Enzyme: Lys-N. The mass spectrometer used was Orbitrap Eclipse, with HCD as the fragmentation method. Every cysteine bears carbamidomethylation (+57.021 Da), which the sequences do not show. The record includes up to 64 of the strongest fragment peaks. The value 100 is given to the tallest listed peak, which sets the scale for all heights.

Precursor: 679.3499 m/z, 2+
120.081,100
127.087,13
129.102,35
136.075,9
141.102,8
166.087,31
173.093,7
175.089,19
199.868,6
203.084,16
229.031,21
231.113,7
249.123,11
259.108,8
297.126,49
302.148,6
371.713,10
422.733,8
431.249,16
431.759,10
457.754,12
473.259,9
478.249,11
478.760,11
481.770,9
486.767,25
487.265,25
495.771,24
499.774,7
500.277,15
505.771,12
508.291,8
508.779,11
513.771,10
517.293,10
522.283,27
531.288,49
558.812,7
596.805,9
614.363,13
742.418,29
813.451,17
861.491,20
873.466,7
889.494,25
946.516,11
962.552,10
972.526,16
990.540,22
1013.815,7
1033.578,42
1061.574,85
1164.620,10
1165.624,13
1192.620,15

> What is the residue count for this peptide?
11 residues in total.

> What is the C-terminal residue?
Phenylalanine [F].

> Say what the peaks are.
{"120.081": "imm. F", "166.087": "y(1)", "173.093": "int(TA)", "175.089": "int(AM-CO)", "203.084": "int(AM)", "231.113": "int(FT-H2O)", "249.123": "int(FT)", "297.126": "y(2)", "371.713": "b(6) 2+", "486.767": "b(8)-H2O 2+", "487.265": "b(8)-NH3 2+", "495.771": "b(8) 2+", "522.283": "b(9)-H2O 2+", "531.288": "b(9) 2+", "596.805": "b(10) 2+", "614.363": "b(5)", "742.418": "b(6)", "861.491": "a(7)", "889.494": "b(7)", "972.526": "b(8)-H2O", "990.540": "b(8)", "1033.578": "a(9)", "1061.574": "b(9)", "1164.620": "a(10)", "1165.624": "a(10) isotope", "1192.620": "b(10)"}

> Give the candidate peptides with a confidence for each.
KRISEQFTAMF
Assignment confidence: 0.99
Runners-up: none found

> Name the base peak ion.
It is imm. F at m/z 120.081: the immonium ion of phenylalanine.